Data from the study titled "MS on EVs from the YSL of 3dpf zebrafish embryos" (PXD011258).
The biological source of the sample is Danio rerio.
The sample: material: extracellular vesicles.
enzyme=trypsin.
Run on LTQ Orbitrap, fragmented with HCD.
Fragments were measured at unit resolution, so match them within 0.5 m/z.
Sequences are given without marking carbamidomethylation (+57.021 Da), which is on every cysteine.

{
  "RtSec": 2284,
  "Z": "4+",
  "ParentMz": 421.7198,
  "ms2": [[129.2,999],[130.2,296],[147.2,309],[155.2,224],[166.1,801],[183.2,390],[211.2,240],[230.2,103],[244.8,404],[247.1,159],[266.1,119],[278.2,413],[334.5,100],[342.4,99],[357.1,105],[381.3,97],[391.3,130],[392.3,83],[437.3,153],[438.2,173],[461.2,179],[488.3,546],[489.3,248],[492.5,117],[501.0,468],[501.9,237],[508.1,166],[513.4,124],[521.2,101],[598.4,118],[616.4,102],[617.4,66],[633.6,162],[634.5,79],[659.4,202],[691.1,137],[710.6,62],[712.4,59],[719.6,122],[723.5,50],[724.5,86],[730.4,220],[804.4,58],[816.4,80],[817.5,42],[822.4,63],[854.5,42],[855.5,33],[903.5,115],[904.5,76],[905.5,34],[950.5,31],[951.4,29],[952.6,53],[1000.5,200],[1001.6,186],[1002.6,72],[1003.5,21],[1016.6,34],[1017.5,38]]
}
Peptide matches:
1. VM(ox)GN(deam)AGHPSSLKPIMK (possible, 50%)
Peak identities: 129.2 y1-H2O | 147.2 y1 | 244.8 y4^2 | 247.1 b2 | 278.2 y2 | 334.5 y9^3 | 391.3 y3 | 461.2 y13^3 | 488.3 y4 | 501.0 y9^2 | 513.4 b15^3 | 616.4 y5 | 633.6 y12^2 | 691.1 y13^2 | 710.6 y14-H2O^2 | 712.4 y6-NH3 | 719.6 y14^2 | 816.4 y7 | 817.5 y7+i | 903.5 y8 | 904.5 y8+i | 1000.5 y9